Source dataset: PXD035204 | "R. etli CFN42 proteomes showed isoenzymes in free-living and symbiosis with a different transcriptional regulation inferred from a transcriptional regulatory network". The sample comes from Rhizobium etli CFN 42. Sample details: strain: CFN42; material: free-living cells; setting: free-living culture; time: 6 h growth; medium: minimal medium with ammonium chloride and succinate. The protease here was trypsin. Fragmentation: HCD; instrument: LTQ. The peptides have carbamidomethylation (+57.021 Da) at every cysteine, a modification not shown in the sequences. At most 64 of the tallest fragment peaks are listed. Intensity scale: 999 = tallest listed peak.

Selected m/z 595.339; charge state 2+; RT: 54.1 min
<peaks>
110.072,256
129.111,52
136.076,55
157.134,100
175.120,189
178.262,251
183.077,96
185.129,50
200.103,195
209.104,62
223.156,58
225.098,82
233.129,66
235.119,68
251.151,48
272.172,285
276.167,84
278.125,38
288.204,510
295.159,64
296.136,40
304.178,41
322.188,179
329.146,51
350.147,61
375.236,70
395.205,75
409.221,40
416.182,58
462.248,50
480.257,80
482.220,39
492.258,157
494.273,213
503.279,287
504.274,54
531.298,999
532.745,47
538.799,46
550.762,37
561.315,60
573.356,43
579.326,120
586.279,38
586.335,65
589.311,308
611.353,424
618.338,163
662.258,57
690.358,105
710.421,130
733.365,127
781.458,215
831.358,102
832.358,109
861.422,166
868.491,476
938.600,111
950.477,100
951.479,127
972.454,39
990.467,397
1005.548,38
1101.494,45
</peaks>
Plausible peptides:
#1 IAHSAVPLEPR [almost certain, 99%]
Monoisotopic mass: 1188.6615 Da; Bonds covered: 8 of 10; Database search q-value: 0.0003; Protein match: Thiazole synthase (thiG, O34293); Protein positions: 231-241; Organism: Rhizobium etli; Neutral mass: 1188.663 Da
Peak assignments:
- y1, 175.120
- y2, 272.172
- y5, 611.353
- y6, 710.421
- y7, 781.458
- y8, 868.491
- y9, 1005.548
- y9++, 503.279
- y10++, 538.799
- b2, 185.129
- b3, 322.188
- b4, 409.221
- b5, 480.257
- b6, 579.326
- y9-H2O++, 494.273
- b3-H2O, 304.178
- b5-H2O, 462.248
- b6-H2O, 561.315
- a2, 157.134
- parent-H2O++, 586.335
- internal-AHS-H2O, 278.125
- internal-AHS, 296.136
- Imm-H, 110.072
Likely co-fragmented peptide: LACHPHDPYTPPGYR (3+, m/z 594.28): y3 395.205, b4 482.220, y4 492.258, y5 589.311, y6 690.358, b7 831.358, y8 950.477